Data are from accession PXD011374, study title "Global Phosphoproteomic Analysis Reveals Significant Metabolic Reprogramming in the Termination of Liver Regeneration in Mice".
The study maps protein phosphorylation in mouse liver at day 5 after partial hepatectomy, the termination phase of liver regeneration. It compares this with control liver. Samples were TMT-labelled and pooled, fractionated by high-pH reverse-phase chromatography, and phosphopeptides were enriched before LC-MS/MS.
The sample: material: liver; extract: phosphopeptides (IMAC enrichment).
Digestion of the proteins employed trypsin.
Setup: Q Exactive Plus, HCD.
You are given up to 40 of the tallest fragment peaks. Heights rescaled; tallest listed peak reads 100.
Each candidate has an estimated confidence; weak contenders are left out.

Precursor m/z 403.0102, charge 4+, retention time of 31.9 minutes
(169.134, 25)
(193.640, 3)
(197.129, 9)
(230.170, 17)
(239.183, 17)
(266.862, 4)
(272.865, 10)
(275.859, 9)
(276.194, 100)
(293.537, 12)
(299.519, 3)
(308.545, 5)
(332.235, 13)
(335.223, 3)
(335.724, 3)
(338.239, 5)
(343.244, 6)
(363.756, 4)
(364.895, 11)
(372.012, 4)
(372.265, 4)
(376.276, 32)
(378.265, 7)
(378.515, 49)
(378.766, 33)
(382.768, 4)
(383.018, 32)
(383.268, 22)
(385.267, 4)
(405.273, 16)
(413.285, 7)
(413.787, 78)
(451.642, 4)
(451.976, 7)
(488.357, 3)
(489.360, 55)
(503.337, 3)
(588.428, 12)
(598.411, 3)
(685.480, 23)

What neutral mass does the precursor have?
A neutral mass of 1608.012 Da follows from (m/z − 1.00728) × 4.

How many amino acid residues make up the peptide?
Length: 7 residues.

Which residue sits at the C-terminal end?
K (lysine).

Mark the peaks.
m/z 169.13: PV-CO internal
m/z 193.64: b(1)++
m/z 197.13: PV internal
m/z 230.17: cleaved tag
m/z 343.24: y(4)++
m/z 363.76: b(2)-NH3++
m/z 372.27: b(2)++
m/z 376.28: y(1)
m/z 378.52: precursor-H3PO4++++
m/z 378.77: precursor-H3PO4++++ isotope
m/z 413.79: b(3)-H3PO4++
m/z 489.36: y(2)
m/z 588.43: y(3)
m/z 685.48: y(4)

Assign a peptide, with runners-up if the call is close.
[+229.1629]-RK[+229.1629]T[+79.9663]PVLK[+229.1629]
Confidence: confident, 99%

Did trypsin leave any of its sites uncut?
2, after R1 and K2.

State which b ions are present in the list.
b1 and b2.

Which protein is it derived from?
Hepatoma-derived growth factor-related protein 2 (Hdgfl2, Q3UMU9), residues 157 to 163.